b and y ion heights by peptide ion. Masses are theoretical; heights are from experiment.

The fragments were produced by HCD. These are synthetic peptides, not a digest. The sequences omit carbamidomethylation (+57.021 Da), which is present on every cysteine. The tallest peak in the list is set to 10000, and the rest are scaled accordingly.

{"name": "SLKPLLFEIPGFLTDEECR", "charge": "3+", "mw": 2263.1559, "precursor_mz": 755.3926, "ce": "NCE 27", "mz": [612.27, 809.31, 1041.63, 922.39, 1223.54, 708.26, 593.23, 1126.48, 728.43, 335.15, 1069.46, 928.55, 1195.71, 521.32, 652.44, 464.19, 201.12, 598.36, 1342.78, 671.89, 175.12, 461.70, 799.51, 535.23, 405.16, 778.96, 569.85, 1455.86], "intensity": [10000, 4397, 3911, 2510, 2288, 2164, 980, 831, 748, 598, 579, 481, 472, 452, 425, 420, 347, 328, 310, 309, 232, 229, 219, 158, 149, 136, 99, 72], "ion": ["y10^2", "y6", "b9", "y7", "y10", "y5", "y4", "y9", "b13^2", "y2", "y8", "b8", "b11", "b9^2", "b6", "y3", "b2", "b11^2", "b12", "b12^2", "y1", "y7^2", "b7", "y8^2", "y6^2", "b14^2", "b10^2", "b13"]}

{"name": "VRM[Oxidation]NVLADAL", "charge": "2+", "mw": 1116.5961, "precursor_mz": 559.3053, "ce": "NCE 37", "mz": [616.32, 915.47, 132.10, 729.41, 203.14, 517.26, 308.67, 800.44, 986.51, 365.21, 256.18, 403.21, 318.17, 400.73, 458.24], "intensity": [10000, 7207, 5083, 4280, 4009, 3625, 3145, 2000, 1328, 558, 538, 329, 278, 217, 190], "ion": ["b5", "b8", "y1", "b6", "y2", "b4", "b5^2", "b7", "b9", "b6^2", "b2", "b3", "y3", "b7^2", "b8^2"]}

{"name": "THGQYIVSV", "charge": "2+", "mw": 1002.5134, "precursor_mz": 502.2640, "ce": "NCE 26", "mz": [205.12, 700.34, 799.41, 587.26, 118.09, 350.67, 886.44, 443.72, 304.19, 400.21, 424.19, 239.11, 294.13], "intensity": [10000, 7373, 7256, 3352, 2505, 1527, 1252, 1075, 757, 678, 619, 540, 313], "ion": ["y2", "b6", "b7", "b5", "y1", "b6^2", "b8", "b8^2", "y3", "b7^2", "b4", "b2", "b5^2"]}

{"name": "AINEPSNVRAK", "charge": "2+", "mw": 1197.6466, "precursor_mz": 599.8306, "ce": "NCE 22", "mz": [507.77, 771.45, 428.21, 299.17, 185.13, 1014.53, 386.23, 564.31, 900.49, 374.25, 674.39, 450.75, 218.15, 147.11, 473.32, 1052.55, 825.41, 587.36, 981.51, 526.78, 525.27, 491.26], "intensity": [10000, 8369, 3599, 2571, 1597, 1578, 1086, 1010, 981, 617, 408, 379, 297, 295, 240, 219, 155, 148, 137, 133, 91, 67], "ion": ["y9^2", "y7", "b4", "b3", "b2", "y9", "y7^2", "y10^2", "y8", "y3", "y6", "y8^2", "y2", "y1", "y4", "b10", "b8", "y5", "b9", "b10^2", "b5", "b9^2"]}

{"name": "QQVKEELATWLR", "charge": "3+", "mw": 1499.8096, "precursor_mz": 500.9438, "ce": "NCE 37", "mz": [575.33, 646.37, 474.28, 175.12, 288.20, 759.45, 1017.54, 888.49, 257.12, 356.19, 573.32, 288.17, 514.27, 742.37, 1145.63, 613.33, 237.64, 484.29, 855.46, 323.69], "intensity": [10000, 8862, 5918, 4507, 3118, 1866, 1054, 948, 555, 496, 368, 319, 194, 177, 171, 134, 87, 60, 56, 51], "ion": ["y4", "y5", "y3", "y1", "y2", "y6", "y8", "y7", "b2", "b3", "y9^2", "y4^2", "b9^2", "b6", "y9", "b5", "y3^2", "b4", "b7", "y5^2"]}

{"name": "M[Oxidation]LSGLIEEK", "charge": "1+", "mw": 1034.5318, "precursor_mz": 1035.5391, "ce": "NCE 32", "mz": [518.26, 518.28, 775.42, 631.35, 405.20, 760.39, 688.39, 889.43, 888.50], "intensity": [10000, 10000, 6025, 5254, 4736, 4629, 3135, 2424, 2235], "ion": ["b5", "y4", "y7", "b6", "y3", "b7", "y6", "b8", "y8"]}

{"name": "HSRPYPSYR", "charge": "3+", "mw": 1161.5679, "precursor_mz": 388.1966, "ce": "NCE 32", "mz": [513.26, 522.27, 175.12, 782.38, 425.21, 321.16, 261.64, 413.20, 191.10, 225.10, 685.33, 469.75, 338.18, 641.32, 369.69, 239.63, 391.70, 381.20, 494.74], "intensity": [10000, 6650, 4451, 3762, 2152, 1641, 1067, 881, 835, 773, 746, 634, 608, 575, 411, 363, 334, 323, 186], "ion": ["y8^2", "y4", "y1", "y6", "y3", "b5^2", "y4^2", "b7^2", "b3^2", "b2", "y5", "y7^2", "y2", "b5", "b6^2", "b4^2", "y6^2", "b3", "b8^2"]}

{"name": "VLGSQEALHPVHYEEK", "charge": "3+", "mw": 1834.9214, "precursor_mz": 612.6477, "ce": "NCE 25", "mz": [812.39, 868.93, 213.16, 783.88, 901.44, 740.36, 676.34, 780.89, 270.18, 451.22, 276.16, 147.11, 1038.50, 611.81, 804.39, 705.32, 1151.58, 568.26, 485.27, 576.30, 1222.62], "intensity": [10000, 1688, 1520, 458, 430, 424, 297, 178, 178, 165, 158, 152, 151, 148, 120, 85, 81, 76, 58, 56, 53], "ion": ["y14^2", "y15^2", "b2", "y13^2", "y7", "y12^2", "y11^2", "b14^2", "b3", "y7^2", "y2", "y1", "y8", "y10^2", "y6", "y5", "y9", "y4", "b5", "y9^2", "y10"]}

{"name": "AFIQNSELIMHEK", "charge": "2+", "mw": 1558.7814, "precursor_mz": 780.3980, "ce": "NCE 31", "mz": [219.11, 1100.54, 544.25, 413.21, 986.50, 1228.60, 657.34, 332.20, 770.42, 1341.68, 899.47, 276.16, 614.80, 671.35, 147.11, 574.30, 460.26, 744.88, 790.37, 550.77], "intensity": [10000, 7949, 6494, 5361, 4534, 4150, 3352, 2478, 2421, 2002, 1886, 1509, 1494, 1315, 515, 411, 374, 311, 274, 213], "ion": ["b2", "y9", "y4", "y3", "y8", "y10", "y5", "b3", "y6", "y11", "y7", "y2", "y10^2", "y11^2", "y1", "b5", "b4", "y12^2", "b7", "y9^2"]}

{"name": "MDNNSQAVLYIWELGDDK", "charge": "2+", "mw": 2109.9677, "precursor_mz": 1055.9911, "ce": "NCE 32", "mz": [862.39, 1251.63, 1138.54, 547.27, 434.19, 975.48, 676.31, 1350.69, 1421.73, 262.14, 247.07, 475.16, 1549.79, 361.12, 562.19, 761.29, 377.17], "intensity": [10000, 8154, 7153, 6528, 5405, 4504, 4495, 4009, 3440, 3428, 1810, 1676, 1614, 1355, 1274, 1192, 1116], "ion": ["y7", "y10", "y9", "y5", "y4", "y8", "y6", "y11", "y12", "y2", "b2", "b4", "y13", "b3", "b5", "b7", "y3"]}

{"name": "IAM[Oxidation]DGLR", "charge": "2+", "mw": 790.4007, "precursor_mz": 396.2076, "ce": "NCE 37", "mz": [345.22, 175.12, 460.25, 185.13, 678.32, 607.29, 288.20, 304.15, 332.16], "intensity": [10000, 4360, 3518, 1381, 1366, 1024, 318, 198, 53], "ion": ["y3", "y1", "y4", "b2", "y6", "y5", "y2", "y5^2", "b3"]}

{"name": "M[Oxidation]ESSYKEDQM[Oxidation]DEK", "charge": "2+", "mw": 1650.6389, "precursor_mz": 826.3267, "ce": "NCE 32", "mz": [276.16, 277.09, 688.29, 910.35, 147.11, 1375.57, 364.12, 1288.54, 781.30, 1038.44, 1201.50, 666.28, 986.38], "intensity": [10000, 9746, 6934, 5654, 5200, 4761, 3904, 3525, 3423, 3005, 2600, 2400, 2323], "ion": ["y2", "b2", "y11^2", "y7", "y1", "y11", "b3", "y10", "y6", "y8", "y9", "y5", "b8"]}

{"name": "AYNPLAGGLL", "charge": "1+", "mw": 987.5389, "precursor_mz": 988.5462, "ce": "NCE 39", "mz": [349.15, 235.11, 446.20, 640.40, 630.32, 245.19, 559.29, 744.37, 430.27, 132.10, 543.35], "intensity": [10000, 7900, 4062, 2090, 710, 552, 551, 530, 434, 399, 259], "ion": ["b3", "b2", "b4", "y7", "b6", "y2", "b5", "b8", "y5", "y1", "y6"]}

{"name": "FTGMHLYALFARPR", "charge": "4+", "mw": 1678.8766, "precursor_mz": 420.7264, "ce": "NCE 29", "mz": [553.83, 415.24, 497.29, 622.36, 511.61, 477.93, 415.75, 175.12, 458.92, 249.12, 687.88, 646.38, 272.17, 830.50, 716.39, 499.31, 250.16, 380.23, 993.56, 759.46], "intensity": [10000, 8008, 7568, 4609, 4604, 3716, 1759, 1243, 1147, 708, 553, 517, 439, 289, 224, 206, 199, 189, 184, 161], "ion": ["y9^2", "y10^3", "y8^2", "y10^2", "y13^3", "y12^3", "y7^2", "y1", "y11^3", "b2", "y11^2", "y5", "y2", "y7", "y12^2", "y4", "y4^2", "y6^2", "y8", "y6"]}